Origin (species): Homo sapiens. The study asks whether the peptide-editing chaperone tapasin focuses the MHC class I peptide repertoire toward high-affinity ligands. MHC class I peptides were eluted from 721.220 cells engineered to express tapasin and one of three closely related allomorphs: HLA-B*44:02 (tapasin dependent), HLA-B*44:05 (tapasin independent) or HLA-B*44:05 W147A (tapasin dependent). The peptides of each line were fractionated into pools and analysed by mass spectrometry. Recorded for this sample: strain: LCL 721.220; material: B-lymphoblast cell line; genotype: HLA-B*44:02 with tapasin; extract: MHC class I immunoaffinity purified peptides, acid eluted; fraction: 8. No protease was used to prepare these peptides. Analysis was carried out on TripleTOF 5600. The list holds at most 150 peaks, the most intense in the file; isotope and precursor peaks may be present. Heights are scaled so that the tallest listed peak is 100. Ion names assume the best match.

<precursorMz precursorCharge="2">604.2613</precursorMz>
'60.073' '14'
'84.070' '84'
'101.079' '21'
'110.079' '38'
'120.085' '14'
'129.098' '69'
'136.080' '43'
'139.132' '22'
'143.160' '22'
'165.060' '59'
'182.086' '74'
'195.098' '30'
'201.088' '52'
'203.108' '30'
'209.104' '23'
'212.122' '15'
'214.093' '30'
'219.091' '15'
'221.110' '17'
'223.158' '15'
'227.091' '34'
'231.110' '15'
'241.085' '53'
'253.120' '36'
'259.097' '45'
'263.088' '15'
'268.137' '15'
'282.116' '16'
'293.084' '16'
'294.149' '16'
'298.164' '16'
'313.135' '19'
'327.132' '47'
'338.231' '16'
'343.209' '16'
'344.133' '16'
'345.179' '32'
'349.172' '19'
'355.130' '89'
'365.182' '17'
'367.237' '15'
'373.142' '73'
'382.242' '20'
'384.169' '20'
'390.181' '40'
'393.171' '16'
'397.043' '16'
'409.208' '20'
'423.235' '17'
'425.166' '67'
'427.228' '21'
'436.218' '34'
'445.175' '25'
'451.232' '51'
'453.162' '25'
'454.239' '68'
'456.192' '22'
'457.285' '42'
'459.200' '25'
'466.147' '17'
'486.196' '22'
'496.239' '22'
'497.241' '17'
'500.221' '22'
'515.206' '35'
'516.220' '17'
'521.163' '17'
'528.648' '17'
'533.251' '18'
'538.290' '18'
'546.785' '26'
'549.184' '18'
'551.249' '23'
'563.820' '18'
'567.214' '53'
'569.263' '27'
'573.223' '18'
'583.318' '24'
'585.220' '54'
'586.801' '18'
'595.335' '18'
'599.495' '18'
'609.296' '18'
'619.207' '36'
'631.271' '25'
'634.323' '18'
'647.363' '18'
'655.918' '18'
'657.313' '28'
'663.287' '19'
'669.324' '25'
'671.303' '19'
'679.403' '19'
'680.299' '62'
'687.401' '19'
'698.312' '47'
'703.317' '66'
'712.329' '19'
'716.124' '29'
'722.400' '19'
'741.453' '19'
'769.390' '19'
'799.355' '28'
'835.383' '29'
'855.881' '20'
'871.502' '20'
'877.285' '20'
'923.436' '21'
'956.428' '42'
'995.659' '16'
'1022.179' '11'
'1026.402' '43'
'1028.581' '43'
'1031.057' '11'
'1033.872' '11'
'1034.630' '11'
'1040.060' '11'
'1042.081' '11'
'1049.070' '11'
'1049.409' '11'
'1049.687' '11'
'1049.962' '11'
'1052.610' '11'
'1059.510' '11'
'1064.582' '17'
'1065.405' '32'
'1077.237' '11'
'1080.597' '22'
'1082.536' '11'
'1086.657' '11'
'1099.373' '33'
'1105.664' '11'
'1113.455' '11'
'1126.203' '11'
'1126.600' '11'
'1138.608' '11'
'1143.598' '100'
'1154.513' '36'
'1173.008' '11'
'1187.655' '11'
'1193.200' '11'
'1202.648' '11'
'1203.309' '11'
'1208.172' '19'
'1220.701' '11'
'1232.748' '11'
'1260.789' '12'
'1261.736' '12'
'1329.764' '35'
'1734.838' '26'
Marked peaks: 182.09 is y1+ +Y | 253.12 is y2+ +A | 835.38 is y7+ | 259.10 is b2+ +EE | 373.14 is b3+ +N | 585.22 is b5+ +PD | 698.31 is b6+ +L | 241.09 is b2-H2O+ | 355.13 is b3-H2O+ | 453.16 is b4-NH3+ | 567.21 is b5-H2O+ | 680.30 is b6-H2O+ | 136.08 is imm Y
Best candidate: EENPDLQEAY - very strong
PTMs: none
Chemical formula: C51H74N12O22
Error: +3.3 ppm
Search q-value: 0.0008
Protein's organism: Homo sapiens
Measured neutral mass: 1206.508 Da